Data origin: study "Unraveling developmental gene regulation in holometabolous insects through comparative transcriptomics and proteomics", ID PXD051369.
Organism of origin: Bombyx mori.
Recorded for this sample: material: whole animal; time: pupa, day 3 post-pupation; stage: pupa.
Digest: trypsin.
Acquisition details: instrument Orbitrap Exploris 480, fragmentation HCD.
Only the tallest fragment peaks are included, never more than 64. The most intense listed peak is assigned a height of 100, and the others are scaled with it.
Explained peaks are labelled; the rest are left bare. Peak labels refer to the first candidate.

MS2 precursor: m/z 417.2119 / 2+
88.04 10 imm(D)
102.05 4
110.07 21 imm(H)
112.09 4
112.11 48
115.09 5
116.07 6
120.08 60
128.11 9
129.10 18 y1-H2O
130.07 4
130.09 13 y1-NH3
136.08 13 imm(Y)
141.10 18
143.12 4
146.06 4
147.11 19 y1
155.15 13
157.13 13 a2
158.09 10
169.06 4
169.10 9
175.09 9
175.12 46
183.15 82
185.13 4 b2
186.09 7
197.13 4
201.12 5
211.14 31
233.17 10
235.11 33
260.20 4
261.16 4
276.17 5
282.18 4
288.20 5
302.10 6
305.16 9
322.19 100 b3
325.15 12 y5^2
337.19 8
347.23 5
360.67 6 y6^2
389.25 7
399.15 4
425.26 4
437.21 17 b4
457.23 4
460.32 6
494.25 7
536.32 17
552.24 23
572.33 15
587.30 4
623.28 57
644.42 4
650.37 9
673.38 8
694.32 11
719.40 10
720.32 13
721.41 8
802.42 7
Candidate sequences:
  IAHDSYK: 95%
Modifications: none; Chemical formula: C37H56N10O12; Theoretical neutral mass: 832.4079 Da; Error: +1.6 ppm; From protein: Fatty acyl-CoA reductase (A0A8R2AP30); Protein positions: 2-8; Species: Bombyx mori; Measured neutral mass: 832.409 Da
Probably mixed in: DFGQEHFLTR/3 at m/z 417.20, with 175.12: y1 | 276.17: y2 | 389.25: y3 | 536.32: y4 | 673.38: y5 | 802.42: y6